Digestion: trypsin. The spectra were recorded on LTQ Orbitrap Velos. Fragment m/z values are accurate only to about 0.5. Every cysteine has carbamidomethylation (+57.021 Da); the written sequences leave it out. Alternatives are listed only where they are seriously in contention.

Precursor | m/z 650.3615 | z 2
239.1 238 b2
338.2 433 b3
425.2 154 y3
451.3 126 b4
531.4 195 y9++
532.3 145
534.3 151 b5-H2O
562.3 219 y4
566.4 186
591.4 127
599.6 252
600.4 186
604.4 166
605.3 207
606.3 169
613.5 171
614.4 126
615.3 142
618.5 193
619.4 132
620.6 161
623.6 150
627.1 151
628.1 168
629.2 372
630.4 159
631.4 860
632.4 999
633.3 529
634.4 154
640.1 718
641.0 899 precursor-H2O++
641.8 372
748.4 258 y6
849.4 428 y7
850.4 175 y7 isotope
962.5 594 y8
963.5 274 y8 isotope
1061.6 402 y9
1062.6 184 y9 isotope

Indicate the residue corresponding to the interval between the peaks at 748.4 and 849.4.
They sit 101.0 apart, and that matches threonine (T) (residue mass 101.0).

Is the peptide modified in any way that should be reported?
Modifications to report: none.

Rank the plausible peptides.
THVLTVSHHLR, very strong, 99%

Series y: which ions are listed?
y3, y4, y6, y7, y8 and y9.

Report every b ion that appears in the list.
b2, b3 and b4.

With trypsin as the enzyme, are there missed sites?
Missed sites: 0.